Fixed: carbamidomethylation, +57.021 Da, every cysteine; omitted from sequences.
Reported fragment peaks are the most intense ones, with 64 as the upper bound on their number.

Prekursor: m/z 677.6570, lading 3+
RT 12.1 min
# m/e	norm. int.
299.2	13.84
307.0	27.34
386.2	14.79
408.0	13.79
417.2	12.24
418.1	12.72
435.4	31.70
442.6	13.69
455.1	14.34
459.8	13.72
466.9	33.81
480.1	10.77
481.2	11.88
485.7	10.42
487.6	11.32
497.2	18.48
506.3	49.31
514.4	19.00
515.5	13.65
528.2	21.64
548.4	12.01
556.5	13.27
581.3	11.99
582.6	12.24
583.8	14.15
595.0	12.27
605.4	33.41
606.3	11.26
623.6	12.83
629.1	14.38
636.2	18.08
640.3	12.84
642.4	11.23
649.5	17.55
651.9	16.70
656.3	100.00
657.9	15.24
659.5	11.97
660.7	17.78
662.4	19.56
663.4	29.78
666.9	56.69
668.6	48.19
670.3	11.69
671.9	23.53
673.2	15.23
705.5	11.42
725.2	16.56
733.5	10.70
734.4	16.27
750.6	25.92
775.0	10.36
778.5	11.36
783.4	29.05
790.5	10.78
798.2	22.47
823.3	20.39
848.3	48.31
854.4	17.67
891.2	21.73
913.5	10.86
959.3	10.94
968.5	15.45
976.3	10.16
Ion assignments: 307.0 is y2 +CK; 435.4 is y3 +Q; 506.3 is y4 +A; 605.4 is y5 +V; 734.4 is y6 +E; 848.3 is y7 +N; 976.3 is y8 +Q; 299.2 is b3 +KVA; 386.2 is b4 +S; 514.4 is b5 +Q; 854.4 is b8 +PNE; 968.5 is b9 +N; 649.5 is b12++ +SQN; 417.2 is y3-H2O; 671.9 is precursor-H2O+++; 606.3 is y5 M+1
Interpretation: KVASQPNENSQNEVAQCK
Estimated confidence: 0.99
Mass error: +0.2 ppm
Intensity explained: 29%
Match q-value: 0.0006
Residues whose order the peaks leave open: K1-A3, P6-E8, C17-K18

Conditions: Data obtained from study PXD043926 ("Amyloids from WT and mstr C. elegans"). Species: Caenorhabditis elegans. Enzyme used for proteolysis: trypsin. The instrument was Orbitrap Fusion Lumos, and the fragmentation method was HCD. Fragments were measured at unit resolution, so match them within 0.5 m/z.